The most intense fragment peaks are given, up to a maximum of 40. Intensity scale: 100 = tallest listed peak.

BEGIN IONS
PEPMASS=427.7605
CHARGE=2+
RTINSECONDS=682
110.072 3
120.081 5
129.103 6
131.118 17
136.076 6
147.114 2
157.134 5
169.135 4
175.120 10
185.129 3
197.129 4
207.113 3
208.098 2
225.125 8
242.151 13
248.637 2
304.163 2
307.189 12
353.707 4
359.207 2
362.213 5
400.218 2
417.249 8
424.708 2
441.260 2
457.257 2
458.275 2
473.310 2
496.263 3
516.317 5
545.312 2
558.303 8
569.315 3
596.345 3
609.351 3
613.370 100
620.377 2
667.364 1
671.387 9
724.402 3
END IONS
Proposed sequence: IQPVIER
P(correct): 99%
Formula: C38H67N11O11 | Precursor mass error: +5.0 ppm | Bond coverage: 5 of 6 | Observed mass: 853.506 Da | Residues the ladder does not order: I1-Q2
Ion assignments:
169.135	int(PV-CO)
175.120	y1
197.129	int(PV)
225.125	b2-NH3
242.151	b2
304.163	y2
307.189	y5++
362.213	y6-H2O++
400.218	y3-NH3
417.249	y3
516.317	y4
596.345	y5-NH3
613.370	y5
724.402	y6-NH3

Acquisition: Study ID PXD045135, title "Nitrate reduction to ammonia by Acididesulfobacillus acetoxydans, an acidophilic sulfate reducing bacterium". The biological source of the sample is Acididesulfobacillus acetoxydans. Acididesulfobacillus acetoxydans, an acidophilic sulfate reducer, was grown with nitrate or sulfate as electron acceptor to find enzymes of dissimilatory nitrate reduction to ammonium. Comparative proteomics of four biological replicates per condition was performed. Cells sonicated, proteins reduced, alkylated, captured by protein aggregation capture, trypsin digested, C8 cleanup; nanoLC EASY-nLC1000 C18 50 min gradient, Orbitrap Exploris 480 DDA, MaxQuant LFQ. The sample: strain: DSM 29876; material: cells; medium: anoxic basal medium with glycerol and yeast extract; time: mid-exponential phase; treatment: nitrate as electron acceptor (20 mM nitrate). enzyme=trypsin. The spectra come from Orbitrap Exploris 480, and fragmentation was by HCD.